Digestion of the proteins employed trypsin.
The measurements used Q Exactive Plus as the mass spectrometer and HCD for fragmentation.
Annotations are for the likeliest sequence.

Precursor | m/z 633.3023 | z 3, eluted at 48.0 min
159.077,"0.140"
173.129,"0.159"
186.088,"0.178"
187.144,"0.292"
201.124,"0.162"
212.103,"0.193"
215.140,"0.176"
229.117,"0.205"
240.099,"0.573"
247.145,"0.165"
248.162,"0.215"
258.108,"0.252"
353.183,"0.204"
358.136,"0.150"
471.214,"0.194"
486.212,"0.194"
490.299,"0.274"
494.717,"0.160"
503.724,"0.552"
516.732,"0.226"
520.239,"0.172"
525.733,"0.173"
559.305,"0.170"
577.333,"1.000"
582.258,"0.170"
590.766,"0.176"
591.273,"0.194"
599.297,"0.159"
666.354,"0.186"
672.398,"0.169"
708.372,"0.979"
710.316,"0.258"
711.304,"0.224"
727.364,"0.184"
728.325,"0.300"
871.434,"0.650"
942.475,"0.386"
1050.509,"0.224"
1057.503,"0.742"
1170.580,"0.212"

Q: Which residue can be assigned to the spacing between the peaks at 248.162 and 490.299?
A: The spacing of 242.137 matches lysine (K) with a diglycine remnant of ubiquitin, whose residue mass is 242.138.

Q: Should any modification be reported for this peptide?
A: Yep: a diglycine remnant of ubiquitin on K13.

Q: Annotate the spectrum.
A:
577.333 → y4
708.372 → y5
1057.503 → y8
871.434 → y6
240.099 → b2-H2O
942.475 → y7
728.325 → b6
490.299 → y3
710.316 → b6-H2O
258.108 → b2
711.304 → b6-NH3
248.162 → y2
1170.580 → y9
229.117 → internal LD
353.183 → b3-H2O
486.212 → b4
520.239 → y8-H2O(2+)
582.258 → b5-H2O
201.124 → internal LD-CO
358.136 → internal DNQ

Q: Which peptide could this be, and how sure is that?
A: EQLDNQLDAYMSK[+114.0429]TK, probability 0.99

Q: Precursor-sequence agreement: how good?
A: The computed m/z is 633.3035; the error is therefore -1.9 ppm.

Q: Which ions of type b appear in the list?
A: b2, b4 and b6.

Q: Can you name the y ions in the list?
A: y2, y3, y4, y5, y6, y7, y8 and y9.

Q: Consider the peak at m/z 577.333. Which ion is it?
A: m/z: 577.333 | Ion: y4 | Description: the last 4 residues (SKTK), charge 1+